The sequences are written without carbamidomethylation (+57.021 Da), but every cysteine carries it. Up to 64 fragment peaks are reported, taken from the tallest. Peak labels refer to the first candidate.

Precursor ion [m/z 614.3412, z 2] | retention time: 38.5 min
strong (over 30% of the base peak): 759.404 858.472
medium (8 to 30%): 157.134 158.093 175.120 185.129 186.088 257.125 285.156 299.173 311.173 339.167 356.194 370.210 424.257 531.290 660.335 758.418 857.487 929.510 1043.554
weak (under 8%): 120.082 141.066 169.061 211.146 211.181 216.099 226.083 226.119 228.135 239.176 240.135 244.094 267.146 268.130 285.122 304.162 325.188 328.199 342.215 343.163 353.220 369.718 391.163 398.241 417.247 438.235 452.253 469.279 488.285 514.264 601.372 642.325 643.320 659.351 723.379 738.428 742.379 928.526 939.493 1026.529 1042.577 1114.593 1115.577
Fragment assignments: 175.12 y1 +R, 304.16 y2 +E, 417.25 y3 +L, 531.29 y4 +N, 660.34 y5 +Q(+0.98), 759.40 y6 +V, 858.47 y7 +V, 929.51 y8 +A, 1043.55 y9 +N, 1114.59 y10 +A, 185.13 b2 +IA, 299.17 b3 +N, 370.21 b4 +A, 469.28 b5 +V, 158.09 y1-NH3, 514.26 y4-NH3, 642.33 y5-H2O, 742.38 y6-NH3, 1026.53 y9-NH3, 452.25 b5-NH3, 157.13 a2, 342.22 a4, 186.09 AN internal, 228.14 NL internal, 257.13 ANA internal, 285.16 NAV internal, 343.16 VQ(+0.98)N internal, 356.19 ANAV internal
Top hit: IANAVVQ(+0.98)NLER, 0.99
Chemical formula: C52H90N16O18; Monoisotopic mass: 1226.6619 Da; Bond coverage: 10 of 10; Species: Homo sapiens; Precursor neutral mass: 1226.668 Da
Probably co-isolated: NEFVHINNLK (2+, m/z 614.33): 244.09 b2, 391.16 b3, 488.29 y4, 601.37 y5, 738.43 y6

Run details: This one is from Homo sapiens. Digestion protease: trypsin. The data were collected using HCD fragmentation.